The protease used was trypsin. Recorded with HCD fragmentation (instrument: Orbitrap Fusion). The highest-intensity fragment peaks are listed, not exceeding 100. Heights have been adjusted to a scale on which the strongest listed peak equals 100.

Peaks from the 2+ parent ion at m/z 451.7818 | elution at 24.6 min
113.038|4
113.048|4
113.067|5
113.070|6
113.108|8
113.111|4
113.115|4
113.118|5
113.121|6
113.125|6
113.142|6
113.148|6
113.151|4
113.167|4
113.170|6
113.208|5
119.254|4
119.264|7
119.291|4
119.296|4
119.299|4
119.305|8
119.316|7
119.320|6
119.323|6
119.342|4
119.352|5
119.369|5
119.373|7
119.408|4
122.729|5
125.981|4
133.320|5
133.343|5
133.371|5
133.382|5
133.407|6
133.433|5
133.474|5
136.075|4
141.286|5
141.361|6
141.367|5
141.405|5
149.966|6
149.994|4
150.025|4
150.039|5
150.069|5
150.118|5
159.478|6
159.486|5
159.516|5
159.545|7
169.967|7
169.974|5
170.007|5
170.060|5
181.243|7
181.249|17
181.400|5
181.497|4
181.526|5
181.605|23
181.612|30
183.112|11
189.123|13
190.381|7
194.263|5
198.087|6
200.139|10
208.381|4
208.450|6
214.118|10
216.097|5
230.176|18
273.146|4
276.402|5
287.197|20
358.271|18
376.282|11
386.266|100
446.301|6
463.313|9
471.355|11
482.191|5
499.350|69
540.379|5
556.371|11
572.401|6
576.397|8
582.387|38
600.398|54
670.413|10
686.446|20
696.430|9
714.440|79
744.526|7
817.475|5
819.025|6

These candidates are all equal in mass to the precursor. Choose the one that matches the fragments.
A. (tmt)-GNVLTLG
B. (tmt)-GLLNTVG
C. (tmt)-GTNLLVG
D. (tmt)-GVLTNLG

The answer is (tmt)-GVLTNLG, option D. Matching b and y ions: 3 for A, 1 for B, 1 for C and 6 for D.

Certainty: 85%
Ion assignments: b2 at 386.27, b5 at 714.44, b3 at 499.35, b4 at 600.40, b4-H2O at 582.39, a5 at 686.45, b1 at 287.20, a2 at 358.27, y2 at 189.12, a3 at 471.36, b5-H2O at 696.43, a4 at 572.40